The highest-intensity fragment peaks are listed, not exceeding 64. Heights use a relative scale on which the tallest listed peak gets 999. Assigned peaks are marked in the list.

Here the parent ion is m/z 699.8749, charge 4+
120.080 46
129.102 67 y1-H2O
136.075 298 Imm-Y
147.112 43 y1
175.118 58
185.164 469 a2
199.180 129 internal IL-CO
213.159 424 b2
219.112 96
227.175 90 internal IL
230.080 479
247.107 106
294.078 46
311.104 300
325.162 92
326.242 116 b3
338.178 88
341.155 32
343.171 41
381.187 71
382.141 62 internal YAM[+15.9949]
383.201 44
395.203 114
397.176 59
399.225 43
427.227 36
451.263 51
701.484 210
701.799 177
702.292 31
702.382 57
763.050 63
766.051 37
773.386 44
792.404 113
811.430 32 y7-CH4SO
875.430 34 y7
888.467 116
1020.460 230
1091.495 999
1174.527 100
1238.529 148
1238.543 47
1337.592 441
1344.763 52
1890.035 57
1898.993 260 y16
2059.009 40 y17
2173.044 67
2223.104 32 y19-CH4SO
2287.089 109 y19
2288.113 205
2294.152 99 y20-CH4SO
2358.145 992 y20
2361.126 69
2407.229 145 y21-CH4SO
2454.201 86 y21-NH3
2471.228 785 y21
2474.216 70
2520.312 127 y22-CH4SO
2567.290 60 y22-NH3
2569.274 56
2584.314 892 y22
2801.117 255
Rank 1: LVILANNC[+57.0215]PALRKSEIEYYAM[+15.9949]LAK - strong, 90%
Precursor error: -0.3 ppm | Matched intensity: 50% | Cleavages seen: 8 of 23 | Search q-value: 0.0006 | Precursor neutral mass: 2795.470 Da | Stretches of unproven order: L1-V2, P9-E17, Y18-A23

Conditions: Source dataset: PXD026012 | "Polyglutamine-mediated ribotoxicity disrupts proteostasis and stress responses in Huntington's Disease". The study's record names Homo sapiens and Mus musculus. Digestion of the proteins employed trypsin. Peaks come from MaxQuant's processed lists, in which most multiply charged fragments are given as 1+.